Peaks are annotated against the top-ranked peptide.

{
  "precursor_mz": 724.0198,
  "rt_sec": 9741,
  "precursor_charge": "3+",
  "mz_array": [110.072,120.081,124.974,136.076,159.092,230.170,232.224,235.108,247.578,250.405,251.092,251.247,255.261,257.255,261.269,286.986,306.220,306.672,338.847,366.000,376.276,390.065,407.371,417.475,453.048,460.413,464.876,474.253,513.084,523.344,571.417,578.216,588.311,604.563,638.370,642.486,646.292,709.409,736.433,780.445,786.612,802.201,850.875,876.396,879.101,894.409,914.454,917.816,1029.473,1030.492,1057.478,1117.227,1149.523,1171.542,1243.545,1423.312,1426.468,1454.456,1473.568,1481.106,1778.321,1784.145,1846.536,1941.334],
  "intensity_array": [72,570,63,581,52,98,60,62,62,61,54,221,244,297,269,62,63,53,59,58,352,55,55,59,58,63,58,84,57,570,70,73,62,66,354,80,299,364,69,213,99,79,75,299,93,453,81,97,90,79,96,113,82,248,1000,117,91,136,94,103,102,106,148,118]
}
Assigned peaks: {"376.276": "y1 +K(+229.16)", "523.344": "y2 +F", "638.370": "y3 +D", "709.409": "y4 +A", "780.445": "y5 +A", "646.292": "b5", "894.409": "b7 +FT", "1057.478": "b8 +Y", "1243.545": "b10 +AD", "876.396": "b7-H2O", "1029.473": "a8", "235.108": "internal-YA", "120.081": "imm. F", "136.076": "imm. Y", "230.170": "tag ion"}
Peptide matches:
  NYRPDFTYADFAADFK(+229.16), 99%
PTMs: a TMT 6/10/11-plex tag on K16; Formula: C99[13C]4H141N22[15N]O29; Backbone bonds with an ion: 9 of 15; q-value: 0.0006; Observed mass: 2169.038 Da; Residues whose order the peaks leave open: N1-D5, F6-T7, A9-D10

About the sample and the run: Sample species: Mytilus galloprovincialis. Protein cleavage by trypsin. The instrument was LTQ Orbitrap Elite.